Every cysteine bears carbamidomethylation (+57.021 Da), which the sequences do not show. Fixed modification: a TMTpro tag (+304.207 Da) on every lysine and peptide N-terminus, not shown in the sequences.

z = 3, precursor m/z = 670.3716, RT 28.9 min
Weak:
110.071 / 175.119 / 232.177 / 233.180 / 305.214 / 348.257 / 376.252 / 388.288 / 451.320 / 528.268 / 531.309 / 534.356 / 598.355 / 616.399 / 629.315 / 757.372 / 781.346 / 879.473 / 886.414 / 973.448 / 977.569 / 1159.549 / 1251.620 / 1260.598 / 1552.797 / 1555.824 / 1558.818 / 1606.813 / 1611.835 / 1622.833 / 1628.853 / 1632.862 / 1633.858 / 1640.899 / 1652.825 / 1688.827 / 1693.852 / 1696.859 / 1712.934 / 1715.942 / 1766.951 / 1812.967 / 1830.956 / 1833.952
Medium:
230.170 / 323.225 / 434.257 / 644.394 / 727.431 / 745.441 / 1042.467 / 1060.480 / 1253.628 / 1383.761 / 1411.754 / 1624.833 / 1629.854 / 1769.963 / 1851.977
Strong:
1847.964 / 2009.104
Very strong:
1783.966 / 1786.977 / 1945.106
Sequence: AEEKTEDM(ox)K, 90%
PTMs: oxidation on M8; Formula: C67[13C]21H148N14[15N]6O29S; Error: -1.9 ppm; Backbone bonds with an ion: 3 of 8; Measured neutral mass: 2008.093 Da
Matched peaks:
- whole tag, 305.21
- a1, 348.26
- b1, 376.25
- y1, 451.32
- y2-CH4SO, 534.36
- y2, 598.36
- y5-CH4SO, 879.47
- a7, 1383.76
- b7, 1411.75
- y8, 1633.86
- parent, 2009.10

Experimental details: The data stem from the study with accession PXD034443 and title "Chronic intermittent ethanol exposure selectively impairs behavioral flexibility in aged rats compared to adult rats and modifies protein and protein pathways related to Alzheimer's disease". Sample source (organism): Rattus norvegicus. The sample: material: hippocampus; time: aged (70 weeks old at start); tmt mix: ethanol gavage and water gavage rats; fraction: 19. Protein digestion was performed with trypsin. The mass spectrometer used for acquisition was Q Exactive HF.